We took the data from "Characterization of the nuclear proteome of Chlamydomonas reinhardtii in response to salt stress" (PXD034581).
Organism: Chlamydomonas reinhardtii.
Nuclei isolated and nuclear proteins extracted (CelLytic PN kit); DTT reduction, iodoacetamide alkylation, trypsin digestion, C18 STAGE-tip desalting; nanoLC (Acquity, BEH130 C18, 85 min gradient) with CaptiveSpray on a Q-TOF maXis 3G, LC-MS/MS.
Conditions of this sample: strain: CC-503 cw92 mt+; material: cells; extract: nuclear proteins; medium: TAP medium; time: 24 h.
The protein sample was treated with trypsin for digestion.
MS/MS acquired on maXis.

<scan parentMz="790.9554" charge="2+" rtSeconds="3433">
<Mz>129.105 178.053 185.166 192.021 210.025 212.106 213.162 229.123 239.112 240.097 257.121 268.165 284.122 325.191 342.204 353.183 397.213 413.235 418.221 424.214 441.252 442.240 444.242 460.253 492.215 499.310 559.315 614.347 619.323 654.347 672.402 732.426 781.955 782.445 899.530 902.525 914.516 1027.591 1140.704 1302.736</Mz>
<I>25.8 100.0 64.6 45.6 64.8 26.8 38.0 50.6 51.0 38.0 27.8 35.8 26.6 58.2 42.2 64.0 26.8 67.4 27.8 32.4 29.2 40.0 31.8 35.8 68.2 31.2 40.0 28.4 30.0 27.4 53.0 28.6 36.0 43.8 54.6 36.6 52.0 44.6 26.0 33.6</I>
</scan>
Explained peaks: b2-H2O = 239.112, b2-NH3 = 240.097, b2 = 257.121, b3-NH3 = 353.183, b4-NH3 = 424.214, b4 = 441.252, y4-H2O = 442.240, y4 = 460.253, y5 = 559.315, y6 = 672.402, prec-H2O^2+ = 781.955, prec-NH3^2+ = 782.445, y8 = 899.530, y9 = 1027.591
Possible sequences:
1. QQLALQQVIVTSPR (99%)
Calculated monoisotopic mass: 1579.9046 Da | Precursor mass error: -5.3 ppm | Protein match: Uncharacterized protein (CHLRE_06g268700v5, A0A2K3DN58) | Protein positions: 633-646 | Species: Chlamydomonas reinhardtii | Observed mass: 1579.896 Da